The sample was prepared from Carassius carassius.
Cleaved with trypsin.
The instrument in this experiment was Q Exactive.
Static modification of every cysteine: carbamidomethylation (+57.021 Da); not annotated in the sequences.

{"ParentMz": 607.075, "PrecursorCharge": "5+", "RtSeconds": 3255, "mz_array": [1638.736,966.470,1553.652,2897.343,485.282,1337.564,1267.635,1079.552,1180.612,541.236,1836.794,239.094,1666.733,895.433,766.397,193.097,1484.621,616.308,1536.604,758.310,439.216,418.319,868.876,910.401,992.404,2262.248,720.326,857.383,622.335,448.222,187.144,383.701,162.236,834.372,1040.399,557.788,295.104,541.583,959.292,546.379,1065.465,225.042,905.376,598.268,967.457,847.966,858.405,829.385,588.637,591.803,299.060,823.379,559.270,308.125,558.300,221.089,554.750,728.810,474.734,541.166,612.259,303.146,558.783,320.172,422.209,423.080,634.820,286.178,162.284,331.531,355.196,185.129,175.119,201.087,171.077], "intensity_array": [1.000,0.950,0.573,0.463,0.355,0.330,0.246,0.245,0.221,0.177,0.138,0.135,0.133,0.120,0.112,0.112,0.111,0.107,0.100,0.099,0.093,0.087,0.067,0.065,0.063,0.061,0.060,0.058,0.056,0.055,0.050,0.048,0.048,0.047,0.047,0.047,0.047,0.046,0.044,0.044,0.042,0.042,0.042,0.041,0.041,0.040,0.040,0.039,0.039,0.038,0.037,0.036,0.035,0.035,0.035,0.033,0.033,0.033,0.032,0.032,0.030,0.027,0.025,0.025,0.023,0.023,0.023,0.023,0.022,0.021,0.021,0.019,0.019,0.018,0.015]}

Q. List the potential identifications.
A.
1. YRPSSEHHNDNFS(+79.97)LSTIAEGSHPNVR | probable, 95%
2. YRPSSEHHNDNFSLS(+79.97)TIAEGSHPNVR | outside chance, 5%
Positional isomers that this scan does not fully resolve.

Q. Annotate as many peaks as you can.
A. 175.119 [y1], 485.282 [y4], 622.335 [y5], 355.196 [y6^2], 766.397 [y7], 383.701 [y7^2], 895.433 [y8], 448.222 [y8^2], 966.470 [y9], 1079.552 [y10], 1180.612 [y11], 1267.635 [y12], 320.172 [b2], 720.326 [b6], 857.383 [b7], 554.750 [b9^2], 612.259 [b10^2], 1337.564 [b11], 1484.621 [b12], 439.216 [y8-18^2], 474.734 [y9-18^2], 303.146 [b2-17], 1553.652 [b13-98], 1666.733 [b14-98], 185.129 [internal-IA], 201.087 [internal-AE], 286.178 [internal-TIA]

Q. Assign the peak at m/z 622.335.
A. Assignment for m/z 622.335: y5, i.e. the last 5 residues (HPNVR), charge 1+.